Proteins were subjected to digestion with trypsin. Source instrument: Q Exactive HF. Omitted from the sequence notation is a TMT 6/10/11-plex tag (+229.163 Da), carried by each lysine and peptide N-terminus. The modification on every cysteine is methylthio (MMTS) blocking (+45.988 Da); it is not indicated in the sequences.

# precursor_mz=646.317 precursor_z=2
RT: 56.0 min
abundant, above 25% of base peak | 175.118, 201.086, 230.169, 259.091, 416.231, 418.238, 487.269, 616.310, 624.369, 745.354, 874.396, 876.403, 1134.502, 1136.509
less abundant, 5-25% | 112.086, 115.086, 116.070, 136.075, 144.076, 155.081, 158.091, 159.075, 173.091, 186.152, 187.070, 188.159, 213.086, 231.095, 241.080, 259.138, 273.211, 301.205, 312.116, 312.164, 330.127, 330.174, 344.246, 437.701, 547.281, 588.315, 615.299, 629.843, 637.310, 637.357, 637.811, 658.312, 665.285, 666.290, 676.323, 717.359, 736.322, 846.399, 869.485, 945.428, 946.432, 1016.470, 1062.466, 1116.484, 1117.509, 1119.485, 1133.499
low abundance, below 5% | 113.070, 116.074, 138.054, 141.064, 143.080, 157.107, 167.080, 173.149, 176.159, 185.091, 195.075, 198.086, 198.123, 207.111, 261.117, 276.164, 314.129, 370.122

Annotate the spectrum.
- 175.118: y1 +R
- 276.164: y2 +T
- 418.238: y4 +AA
- 547.281: y5 +E
- 676.323: y6 +E
- 876.403: y8 +AE
- 301.205: b1 +A
- 416.231: b2 +D
- 487.269: b3 +A
- 616.310: b4 +E
- 745.354: b5 +E
- 874.396: b6 +E
- 945.428: b7 +A
- 1016.470: b8 +A
- 1117.509: b9 +T
- 157.107: y1-H2O
- 158.091: y1-NH3
- 259.138: y2-NH3
- 330.174: y3-NH3
- 658.312: y6-H2O
- 273.211: a1
- 588.315: a4
- 717.359: a5
- 846.399: a6
- 637.310: precursor-H2O 2+
- 115.086: internal-AA-CO
- 143.080: internal-AA
- 155.081: internal-AT-H2O
- 159.075: internal-DA-CO
- 173.091: internal-AT
- 187.070: internal-DA
- 201.086: internal-AE
- 231.095: internal-EE-CO
- 241.080: internal-EE-H2O
- 259.091: internal-EE
- 312.116: internal-AEE-H2O
- 330.127: internal-AEE
- 112.086: R-NH3 immonium
- 230.169: cleaved tag
- 637.811: precursor-H2O 2+ iso1
- 946.432: b7 iso1

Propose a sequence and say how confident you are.
ADAEEEAATR (prob. 99%)

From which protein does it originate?
Cytoplasmic dynein 1 intermediate chain 2 (Dync1i2, O88487, Mus musculus), residues 600 to 609; it is shared, with other genes numbering 1.

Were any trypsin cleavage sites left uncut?
No.

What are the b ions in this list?
b1, b2, b3, b4, b5, b6, b7, b8 and b9.

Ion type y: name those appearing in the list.
y1, y2, y4, y5, y6 and y8.